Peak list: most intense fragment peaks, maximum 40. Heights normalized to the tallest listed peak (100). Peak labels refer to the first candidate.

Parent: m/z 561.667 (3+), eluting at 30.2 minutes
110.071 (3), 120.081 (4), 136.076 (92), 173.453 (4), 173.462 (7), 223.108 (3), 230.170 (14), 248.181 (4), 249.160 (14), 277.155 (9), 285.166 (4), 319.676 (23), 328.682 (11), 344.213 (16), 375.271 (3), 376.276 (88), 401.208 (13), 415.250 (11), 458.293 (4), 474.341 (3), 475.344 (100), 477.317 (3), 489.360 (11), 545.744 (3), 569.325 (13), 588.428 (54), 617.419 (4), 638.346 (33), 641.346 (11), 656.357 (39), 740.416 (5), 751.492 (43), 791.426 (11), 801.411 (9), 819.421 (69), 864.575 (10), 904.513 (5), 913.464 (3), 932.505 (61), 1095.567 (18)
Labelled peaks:
376.276: y1
475.344: y2
588.428: y3
751.492: y4
864.575: y5
344.213: b1
569.325: b3
656.357: b4
819.421: b5
932.505: b6
1095.567: b7
638.346: b4-18
801.411: b5-18
791.426: a5
904.513: a6
249.160: int(YL-28)
277.155: int(YL)
136.076: imm. Y
230.170: tag ion
Rank 1: [TMT6plex]-NPQSYLYLVK[TMT6plex]
Certainty: 99%
Chemical formula: C74[13C]8H129N15[15N]2O20 | Matched intensity: 84% | Species: Homo sapiens | Measured neutral mass: 1681.979 Da

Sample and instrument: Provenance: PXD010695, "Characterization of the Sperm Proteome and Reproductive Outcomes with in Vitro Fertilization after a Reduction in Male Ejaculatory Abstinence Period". In terms of species, the sample is from Homo sapiens. Conditions of this sample: material: sperm from semen; clinical group: normal. Protein digestion was performed with trypsin. The peptide ions were fragmented by HCD; the mass spectrometer was Orbitrap Fusion.